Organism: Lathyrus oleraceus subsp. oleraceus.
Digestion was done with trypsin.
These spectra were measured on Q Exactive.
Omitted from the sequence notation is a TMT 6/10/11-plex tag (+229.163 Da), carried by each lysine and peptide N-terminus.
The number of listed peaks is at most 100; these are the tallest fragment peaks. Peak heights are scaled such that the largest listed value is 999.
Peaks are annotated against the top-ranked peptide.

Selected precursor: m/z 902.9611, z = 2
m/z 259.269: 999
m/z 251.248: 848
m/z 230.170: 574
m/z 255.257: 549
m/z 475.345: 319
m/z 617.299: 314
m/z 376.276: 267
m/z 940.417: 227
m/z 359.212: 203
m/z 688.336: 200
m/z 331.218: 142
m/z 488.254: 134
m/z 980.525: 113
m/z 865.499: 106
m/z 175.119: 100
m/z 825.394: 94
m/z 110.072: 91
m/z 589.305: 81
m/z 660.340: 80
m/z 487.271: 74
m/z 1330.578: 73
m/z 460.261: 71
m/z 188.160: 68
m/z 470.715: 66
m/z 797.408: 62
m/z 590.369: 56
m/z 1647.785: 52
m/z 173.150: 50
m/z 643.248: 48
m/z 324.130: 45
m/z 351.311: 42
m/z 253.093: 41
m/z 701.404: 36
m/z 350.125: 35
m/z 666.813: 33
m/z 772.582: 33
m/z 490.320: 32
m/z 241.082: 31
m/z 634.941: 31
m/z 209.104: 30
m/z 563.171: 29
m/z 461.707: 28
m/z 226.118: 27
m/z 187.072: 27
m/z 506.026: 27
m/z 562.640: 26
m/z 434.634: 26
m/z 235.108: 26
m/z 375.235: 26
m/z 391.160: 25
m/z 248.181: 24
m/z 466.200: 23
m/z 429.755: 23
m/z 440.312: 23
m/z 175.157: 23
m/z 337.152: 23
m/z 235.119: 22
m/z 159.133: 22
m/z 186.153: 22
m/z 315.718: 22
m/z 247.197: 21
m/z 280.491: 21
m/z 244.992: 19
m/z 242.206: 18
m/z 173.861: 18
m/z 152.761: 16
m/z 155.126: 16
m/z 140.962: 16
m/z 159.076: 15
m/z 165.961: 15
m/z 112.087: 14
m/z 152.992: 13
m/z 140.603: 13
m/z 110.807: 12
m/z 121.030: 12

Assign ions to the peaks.
* 376.276 = y1
* 475.345 = y2
* 590.369 = y3
* 865.499 = y5
* 980.525 = y6
* 359.212 = b1
* 488.254 = b2
* 617.299 = b3
* 688.336 = b4
* 825.394 = b5
* 940.417 = b6
* 470.715 = b6^2
* 1330.578 = b9
* 701.404 = y4-17
* 461.707 = b6-18^2
* 331.218 = a1
* 460.261 = a2
* 589.305 = a3
* 660.340 = a4
* 324.130 = AHD internal
* 391.160 = DFQ internal
* 110.072 = immonium H
* 230.170 = intact tag

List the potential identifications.
* EEEAHDFQDVK (high, 99%)